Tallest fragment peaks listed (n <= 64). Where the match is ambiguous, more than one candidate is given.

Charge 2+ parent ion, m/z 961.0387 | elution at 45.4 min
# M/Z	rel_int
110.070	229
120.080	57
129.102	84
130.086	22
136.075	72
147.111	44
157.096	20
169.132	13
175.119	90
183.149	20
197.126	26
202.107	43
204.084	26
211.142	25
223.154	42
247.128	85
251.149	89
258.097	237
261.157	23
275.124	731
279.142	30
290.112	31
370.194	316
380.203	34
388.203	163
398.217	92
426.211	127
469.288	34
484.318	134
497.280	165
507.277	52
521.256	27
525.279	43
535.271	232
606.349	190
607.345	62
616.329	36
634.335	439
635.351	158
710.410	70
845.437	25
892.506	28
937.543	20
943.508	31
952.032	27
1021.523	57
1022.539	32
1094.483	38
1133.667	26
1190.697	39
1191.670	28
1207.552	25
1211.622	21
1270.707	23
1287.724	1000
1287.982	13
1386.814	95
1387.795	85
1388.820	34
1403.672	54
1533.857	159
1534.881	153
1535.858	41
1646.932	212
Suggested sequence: HHLFVPGPVNIPEPVIR, 0.90
PTMs: none
Chemical formula: C91H141N25O21
Theoretical neutral mass: 1920.0734 Da
Mass error: -5.5 ppm
Matched intensity: 76%
Bond coverage: 11 of 16
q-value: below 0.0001
Ion assignments: 110.07 immonium H | 120.08 immonium F | 169.13 int(VP-CO) | 175.12 y1 | 183.15 int(IP-CO) | 197.13 int(VP) | 211.14 int(IP) | 223.15 int(HL-CO) | 247.13 a2 | 251.15 int(HL) | 261.16 int(LF) | 275.12 b2 | 370.19 b3-H2O | 388.20 b3 | 398.22 int(HLF) | 484.32 y4 | 497.28 int(HLFV) | 507.28 a4 | 535.27 b4 | 606.35 b11++ | 616.33 b5-H2O | 634.34 b5 | 635.35 y12-H2O++ | 710.41 y6 | 892.51 y16++ | 937.54 y8 | 952.03 precursor-H2O++ | 1133.67 y10 | 1190.70 y11 | 1270.71 y12-NH3 | 1287.72 y12 | 1386.81 y13 | 1533.86 y14 | 1646.93 y15

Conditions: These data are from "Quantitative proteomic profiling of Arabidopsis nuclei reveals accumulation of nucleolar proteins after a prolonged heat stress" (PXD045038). Derived from Arabidopsis thaliana. Sample details: strain: Col-0; material: seedling nuclei; time: 15-day-old seedlings; medium: MS medium with 1% sucrose; extract: nuclear protein extract. The peptides come from proteins digested with trypsin. MS used: Q Exactive Plus.